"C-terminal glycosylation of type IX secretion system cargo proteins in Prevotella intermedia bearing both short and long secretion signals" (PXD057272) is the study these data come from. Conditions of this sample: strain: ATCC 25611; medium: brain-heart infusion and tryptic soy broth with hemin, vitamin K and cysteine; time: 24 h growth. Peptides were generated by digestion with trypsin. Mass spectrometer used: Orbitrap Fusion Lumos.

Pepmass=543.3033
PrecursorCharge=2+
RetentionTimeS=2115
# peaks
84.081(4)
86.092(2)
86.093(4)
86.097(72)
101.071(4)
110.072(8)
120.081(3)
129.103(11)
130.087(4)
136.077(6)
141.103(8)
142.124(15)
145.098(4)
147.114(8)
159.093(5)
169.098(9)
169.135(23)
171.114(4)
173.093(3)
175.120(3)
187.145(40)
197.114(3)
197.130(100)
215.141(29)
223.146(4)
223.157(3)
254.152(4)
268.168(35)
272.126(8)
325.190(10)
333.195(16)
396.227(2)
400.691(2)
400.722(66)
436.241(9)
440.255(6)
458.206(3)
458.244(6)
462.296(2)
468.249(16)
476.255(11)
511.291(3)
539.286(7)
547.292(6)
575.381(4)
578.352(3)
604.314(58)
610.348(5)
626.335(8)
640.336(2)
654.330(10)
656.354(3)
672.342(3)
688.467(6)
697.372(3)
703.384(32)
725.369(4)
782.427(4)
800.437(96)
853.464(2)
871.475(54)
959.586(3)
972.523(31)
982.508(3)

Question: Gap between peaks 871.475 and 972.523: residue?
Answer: Peak-to-peak difference 101.048; matches threonine (T), residue mass 101.048.

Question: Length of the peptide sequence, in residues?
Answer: 10 residues.

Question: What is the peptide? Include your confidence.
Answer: ITAPVGAE(+14.02)WK
Assignment confidence: probable

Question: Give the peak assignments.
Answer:
- 147.11: y1
- 333.20: y2
- 476.26: y3
- 547.29: y4
- 604.31: y5
- 703.38: y6
- 800.44: y7
- 400.72: y7++
- 871.48: y8
- 436.24: y8++
- 972.52: y9
- 215.14: b2
- 129.10: y1-H2O
- 130.09: y1-NH3
- 458.24: y3-H2O
- 782.43: y7-H2O
- 853.46: y8-H2O
- 197.13: b2-H2O
- 268.17: b3-H2O
- 187.15: a2
- 141.10: internal AP-CO
- 145.10: internal TA-CO
- 169.10: internal AP
- 173.09: internal TA
- 254.15: internal PVG
- 272.13: internal GAE(+14.02)
- 325.19: internal APVG
- 458.21: internal GAE(+14.02)W
- 468.25: internal PVGAE(+14.02)
- 654.33: internal PVGAE(+14.02)W
- 84.08: imm. K-NH3
- 86.10: imm. L/I
- 159.09: imm. W

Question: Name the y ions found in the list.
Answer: y1, y2, y3, y4, y5, y6, y7, y8 and y9.

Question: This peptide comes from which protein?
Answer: 50S ribosomal protein L7/L12 (CTM62_02880, A0A2D3L8K4), residues 198 to 207.